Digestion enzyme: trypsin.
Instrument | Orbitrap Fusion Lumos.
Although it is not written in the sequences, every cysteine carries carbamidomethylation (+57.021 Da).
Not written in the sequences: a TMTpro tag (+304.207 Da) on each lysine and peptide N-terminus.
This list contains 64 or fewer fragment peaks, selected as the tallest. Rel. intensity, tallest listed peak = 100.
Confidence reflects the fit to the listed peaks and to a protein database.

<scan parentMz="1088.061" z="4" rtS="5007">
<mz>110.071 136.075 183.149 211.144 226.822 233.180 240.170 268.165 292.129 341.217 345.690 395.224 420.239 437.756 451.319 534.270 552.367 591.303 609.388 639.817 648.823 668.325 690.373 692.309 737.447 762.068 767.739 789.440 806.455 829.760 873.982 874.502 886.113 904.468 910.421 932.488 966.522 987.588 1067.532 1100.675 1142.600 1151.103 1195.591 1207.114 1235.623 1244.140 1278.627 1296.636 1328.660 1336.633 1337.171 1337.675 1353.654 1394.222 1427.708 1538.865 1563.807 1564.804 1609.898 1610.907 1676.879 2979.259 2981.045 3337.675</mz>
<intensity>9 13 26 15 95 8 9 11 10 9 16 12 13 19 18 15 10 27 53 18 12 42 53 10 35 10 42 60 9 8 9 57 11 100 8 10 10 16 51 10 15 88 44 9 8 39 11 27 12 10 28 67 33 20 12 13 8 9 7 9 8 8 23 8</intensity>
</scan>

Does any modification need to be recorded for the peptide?
Yes, the peptide is modified: deamidation on N1.

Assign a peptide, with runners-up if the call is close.
N(deam)GNVVDYQTGPIIWGEPGTNGQHAFYQLIHQGTK
ID confidence: 98%

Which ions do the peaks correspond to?
904.468 b6, 1151.103 y18 2+, 1337.675 y21 2+ isotope, 789.440 b5, 874.502 y5, 690.373 b4, 609.388 y3, 1067.532 b7, 1195.591 b8, 767.739 y18 3+, 1244.140 y20 2+, 737.447 y4, 1353.654 b10, 1337.171 y21 2+, 591.303 b3, 1296.636 b9, 183.149 int(PI-CO), 437.756 y5 2+, 451.319 y1, 987.588 y6, 1142.600 y18-NH3 2+, 211.144 int(PI), 420.239 b1, 136.075 Imm-Y, 1538.865 y10, 1328.660 y21-NH3 2+, 268.165 int(GPI), 1278.627 b9-H2O, 1336.633 b10-NH3, 292.129 int(YQ), 1100.675 y7, 552.367 y2, 966.522 y14 2+, 873.982 y12 2+, 1207.114 y19-NH3 2+, 1610.907 y11 isotope, 1564.804 b12 isotope, 110.071 Imm-H, 829.760 y20 3+, 1676.879 b13, 1563.807 b12, 1235.623 y20-NH3 2+, 1609.898 y11

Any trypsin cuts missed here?
None.